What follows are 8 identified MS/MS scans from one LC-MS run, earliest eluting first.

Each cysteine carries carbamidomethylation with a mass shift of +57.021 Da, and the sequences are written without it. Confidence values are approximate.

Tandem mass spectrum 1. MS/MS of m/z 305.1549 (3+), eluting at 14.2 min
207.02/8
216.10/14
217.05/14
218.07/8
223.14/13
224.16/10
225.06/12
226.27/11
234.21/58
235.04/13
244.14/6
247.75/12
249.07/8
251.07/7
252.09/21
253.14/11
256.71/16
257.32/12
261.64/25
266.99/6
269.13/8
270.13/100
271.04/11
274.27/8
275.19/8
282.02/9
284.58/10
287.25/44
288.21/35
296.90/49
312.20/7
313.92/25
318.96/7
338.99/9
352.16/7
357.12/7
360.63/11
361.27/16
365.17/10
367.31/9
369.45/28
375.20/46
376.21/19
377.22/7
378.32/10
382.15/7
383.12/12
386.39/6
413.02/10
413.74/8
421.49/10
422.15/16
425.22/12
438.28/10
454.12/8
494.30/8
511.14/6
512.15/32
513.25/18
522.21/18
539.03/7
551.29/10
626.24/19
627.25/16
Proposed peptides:
- ASENHSLR, probability 99%
Precursor mass error: +1.7 ppm
Explained intensity: 19%
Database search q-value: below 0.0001
Residues whose order the peaks leave open: A1-S2, E3-N4, L7-R8
Fragment ions: 256.71 y_4++; 288.21 y_2+; 313.92 y_5++ or b_6++; 357.12 y_3-H2O+; 375.20 y_3+; 378.32 y_6++; 512.15 y_4+; 626.24 b_6+ or y_5+

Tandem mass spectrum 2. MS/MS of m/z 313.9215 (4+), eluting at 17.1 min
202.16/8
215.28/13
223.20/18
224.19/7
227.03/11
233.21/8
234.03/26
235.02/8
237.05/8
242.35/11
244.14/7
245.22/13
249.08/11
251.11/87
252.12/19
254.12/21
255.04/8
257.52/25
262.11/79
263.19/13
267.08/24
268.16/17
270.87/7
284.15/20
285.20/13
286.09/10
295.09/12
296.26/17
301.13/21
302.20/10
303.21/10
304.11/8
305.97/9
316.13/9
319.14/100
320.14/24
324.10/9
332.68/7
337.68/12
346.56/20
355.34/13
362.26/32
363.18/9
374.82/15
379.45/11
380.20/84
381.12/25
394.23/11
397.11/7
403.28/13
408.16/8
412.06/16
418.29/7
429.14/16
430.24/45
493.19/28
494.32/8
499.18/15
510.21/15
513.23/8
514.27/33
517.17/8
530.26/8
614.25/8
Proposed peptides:
- LHELKPSEGSR, probability 99%
Precursor mass error: -0.2 ppm
Explained intensity: 35%
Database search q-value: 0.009
Residues whose order the peaks leave open: L1-H2, L4-S7, S10-R11
Fragment ions: 244.14 y_2-H2O+; 251.11 b_2+; 262.11 y_2+; 301.13 y_3-H2O+; 319.14 y_3+; 380.20 b_3+; 381.12 b_3+ 13C; 403.28 b_7++; 614.25 y_6-H2O+

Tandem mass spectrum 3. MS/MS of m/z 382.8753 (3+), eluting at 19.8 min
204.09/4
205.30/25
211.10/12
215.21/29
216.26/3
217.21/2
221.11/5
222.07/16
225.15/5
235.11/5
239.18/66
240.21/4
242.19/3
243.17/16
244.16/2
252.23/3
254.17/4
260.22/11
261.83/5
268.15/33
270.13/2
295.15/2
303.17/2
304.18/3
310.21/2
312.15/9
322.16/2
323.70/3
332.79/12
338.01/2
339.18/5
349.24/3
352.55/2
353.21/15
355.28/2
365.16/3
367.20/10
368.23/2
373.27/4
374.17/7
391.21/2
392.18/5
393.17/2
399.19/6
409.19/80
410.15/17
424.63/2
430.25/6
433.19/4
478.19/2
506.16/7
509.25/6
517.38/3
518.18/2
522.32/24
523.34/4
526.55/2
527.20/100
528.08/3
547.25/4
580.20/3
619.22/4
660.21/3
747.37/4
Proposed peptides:
- LGGATSLEDRK, probability 90%
Precursor mass error: +0.0 ppm
Explained intensity: 1%
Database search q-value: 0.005
Residues whose order the peaks leave open: L1-T5, S6-L7, E8-K11
Fragment ions: 547.25 y_4+; 747.37 y_6+

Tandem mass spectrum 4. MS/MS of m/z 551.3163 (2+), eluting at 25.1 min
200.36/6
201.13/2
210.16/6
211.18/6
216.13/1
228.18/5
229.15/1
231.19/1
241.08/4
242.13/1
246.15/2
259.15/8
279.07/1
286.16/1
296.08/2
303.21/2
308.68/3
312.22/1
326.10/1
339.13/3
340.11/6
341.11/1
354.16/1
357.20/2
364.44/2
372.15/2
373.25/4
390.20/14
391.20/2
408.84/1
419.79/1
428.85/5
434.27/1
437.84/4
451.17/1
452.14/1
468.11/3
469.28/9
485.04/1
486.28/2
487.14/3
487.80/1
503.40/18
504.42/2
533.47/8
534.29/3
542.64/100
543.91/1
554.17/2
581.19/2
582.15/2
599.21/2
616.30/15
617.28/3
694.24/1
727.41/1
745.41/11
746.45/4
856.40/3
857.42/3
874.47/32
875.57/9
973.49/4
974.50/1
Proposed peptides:
- QVEELLSKR, probability 99%
Precursor mass error: -0.8 ppm
Explained intensity: 74%
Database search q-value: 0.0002
Residues whose order the peaks leave open: K8-R9
Fragment ions: 210.16 b_2-H2O+; 228.18 b_2+; 303.21 y_2+; 308.68 y_5++; 339.13 b_3-H2O+; 340.11 b_3-NH3+; 372.15 y_3-H2O+; 390.20 y_3+; 391.20 y_3+ 13C; 437.84 y_7++; 468.11 b_4-H2O+; 469.28 b_4-NH3+; 503.40 y_4+; 504.42 y_4+ 13C; 542.64 prec-H2O++; 581.19 b_5-H2O+; 616.30 y_5+; 617.28 y_5+ 13C; 745.41 y_6+; 746.45 y_6+ 13C; 856.40 y_7-H2O+; 874.47 y_7+; 875.57 y_7+ 13C; 973.49 y_8+; 974.50 y_8+ 13C

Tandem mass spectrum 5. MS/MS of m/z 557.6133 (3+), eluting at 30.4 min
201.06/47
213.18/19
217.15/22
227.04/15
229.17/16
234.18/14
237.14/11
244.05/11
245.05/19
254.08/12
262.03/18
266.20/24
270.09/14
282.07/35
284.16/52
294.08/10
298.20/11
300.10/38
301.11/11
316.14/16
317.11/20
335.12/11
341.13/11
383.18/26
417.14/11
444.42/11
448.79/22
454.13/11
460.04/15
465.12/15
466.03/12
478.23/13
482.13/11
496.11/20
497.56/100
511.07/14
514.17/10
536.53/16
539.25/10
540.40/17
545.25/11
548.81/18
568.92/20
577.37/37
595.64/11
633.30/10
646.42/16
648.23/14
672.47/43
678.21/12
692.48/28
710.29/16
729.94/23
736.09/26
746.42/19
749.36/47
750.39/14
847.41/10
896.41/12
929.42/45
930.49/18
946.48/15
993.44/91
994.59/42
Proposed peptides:
- SLDTTCPM(+15.99)GPVLVHK, probability 99%
Precursor mass error: +0.8 ppm
Explained intensity: 45%
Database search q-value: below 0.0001
Residues whose order the peaks leave open: S1-L2, T5-C6, P10-V11, H14-K15
Fragment ions: 201.06 b_2+; 284.16 y_2+; 298.20 y_5++ or b_3-H2O+; 316.14 b_3+; 383.18 y_3+; 417.14 b_4+; 448.79 y_8++; 478.23 y_4-H2O+; 496.11 y_4+; 497.56 y_9++; 577.37 y_10++ or y_5-H2O+; 678.21 b_6+ or y_12++; 692.48 y_6+; 736.09 y_13++; 749.36 y_7+; 750.39 y_7+ 13C; 896.41 y_8+; 993.44 y_9+; 994.59 y_9+ 13C

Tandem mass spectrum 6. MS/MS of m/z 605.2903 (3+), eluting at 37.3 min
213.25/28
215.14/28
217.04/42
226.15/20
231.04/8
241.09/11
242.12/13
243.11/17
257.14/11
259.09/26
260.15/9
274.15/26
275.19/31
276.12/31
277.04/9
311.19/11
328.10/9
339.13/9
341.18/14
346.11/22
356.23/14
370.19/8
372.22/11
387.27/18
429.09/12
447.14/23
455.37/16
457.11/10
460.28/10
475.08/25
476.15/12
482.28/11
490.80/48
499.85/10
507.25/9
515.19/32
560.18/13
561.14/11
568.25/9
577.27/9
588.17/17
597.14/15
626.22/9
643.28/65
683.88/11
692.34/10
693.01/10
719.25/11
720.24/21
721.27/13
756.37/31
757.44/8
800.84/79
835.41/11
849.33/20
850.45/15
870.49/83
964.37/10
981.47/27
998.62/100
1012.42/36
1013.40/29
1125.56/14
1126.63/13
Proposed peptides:
- TISEEELYECLGDKK, probability 99%
Precursor mass error: +2.2 ppm
Explained intensity: 25%
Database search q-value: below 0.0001
Residues whose order the peaks leave open: T1-I2, S3-E4, C10-L11, G12-D13
Fragment ions: 215.14 b_2+; 257.14 y_2-H2O+; 274.15 a_3+; 275.19 y_2+; 447.14 y_4+; 560.18 b_5+ or y_5+; 692.34 y_11++; 720.24 y_6+; 800.84 y_13++; 849.33 y_7+; 1012.42 y_8+; 1013.40 y_8+ 13C; 1125.56 y_9+

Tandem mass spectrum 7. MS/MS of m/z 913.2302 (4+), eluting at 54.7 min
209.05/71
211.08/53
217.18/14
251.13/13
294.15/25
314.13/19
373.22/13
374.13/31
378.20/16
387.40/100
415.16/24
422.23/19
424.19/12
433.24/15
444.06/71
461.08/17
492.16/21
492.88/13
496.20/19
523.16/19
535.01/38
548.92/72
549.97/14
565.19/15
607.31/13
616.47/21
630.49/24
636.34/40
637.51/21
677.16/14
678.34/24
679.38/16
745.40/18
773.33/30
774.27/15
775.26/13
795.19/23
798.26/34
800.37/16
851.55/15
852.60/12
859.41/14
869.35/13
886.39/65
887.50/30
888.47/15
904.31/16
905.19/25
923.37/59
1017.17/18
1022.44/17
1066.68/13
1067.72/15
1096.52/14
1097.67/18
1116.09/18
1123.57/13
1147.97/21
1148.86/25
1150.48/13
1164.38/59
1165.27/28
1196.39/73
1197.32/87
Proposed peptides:
- AHSQVLHLPLYPSFTLEEQDRVM(+15.99)EGLFHVIK, probability 90%
Precursor mass error: +4.2 ppm
Explained intensity: 46%
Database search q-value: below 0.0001
Residues whose order the peaks leave open: A1-H2, S3-Q4, P12-L16, E17-F27, H28-K31
Fragment ions: 209.05 b_2+; 387.40 b_7++; 424.19 b_4+; 444.06 b_8++; 492.16 b_9++; 496.20 y_4+; 523.16 b_5+; 548.92 b_10++; 630.49 b_11++; 636.34 b_6+; 637.51 b_6+ 13C; 745.40 a_7+; 773.33 b_7+; 774.27 b_7+ 13C; 869.35 b_8-NH3+; 886.39 b_8+; 887.50 b_8+ 13C; 923.37 y_15++; 1096.52 b_10+; 1147.97 y_19++ or y_29+++; 1196.39 y_20++

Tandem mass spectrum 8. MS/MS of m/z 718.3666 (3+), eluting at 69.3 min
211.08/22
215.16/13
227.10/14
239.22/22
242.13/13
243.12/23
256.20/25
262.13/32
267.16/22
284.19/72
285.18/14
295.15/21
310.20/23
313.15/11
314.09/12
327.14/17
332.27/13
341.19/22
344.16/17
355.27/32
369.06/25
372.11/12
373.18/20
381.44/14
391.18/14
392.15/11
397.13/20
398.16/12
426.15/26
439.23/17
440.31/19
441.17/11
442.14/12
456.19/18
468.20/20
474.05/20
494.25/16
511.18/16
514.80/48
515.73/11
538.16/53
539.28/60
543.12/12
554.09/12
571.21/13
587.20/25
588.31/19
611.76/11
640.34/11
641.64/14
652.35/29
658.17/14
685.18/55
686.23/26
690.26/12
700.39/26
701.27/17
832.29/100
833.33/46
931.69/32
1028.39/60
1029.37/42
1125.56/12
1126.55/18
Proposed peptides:
- GLLLAAIEDNDPVFFFEDK, probability 99%
Precursor mass error: +2.4 ppm
Explained intensity: 48%
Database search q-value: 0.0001
Residues whose order the peaks leave open: G1-L3, E8-D11, D18-K19
Fragment ions: 256.20 a_3+; 262.13 y_2+; 284.19 b_3+; 391.18 y_3+; 397.13 b_4+; 468.20 b_5+; 514.80 y_8++; 538.16 y_4+; 539.28 b_6+; 611.76 b_12++; 652.35 b_7+; 685.18 y_5+; 686.23 y_5+ 13C; 832.29 y_6+; 833.33 y_6+ 13C; 1028.39 y_8+; 1029.37 y_8+ 13C; 1125.56 b_11+

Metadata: In terms of species, the sample is from Bacillus subtilis subsp. subtilis NCIB 3610 = ATCC 6051 = DSM 10. Proteolytic enzyme: trypsin. Spectra were acquired by HCD fragmentation. Fragment tolerance: 0.5 m/z.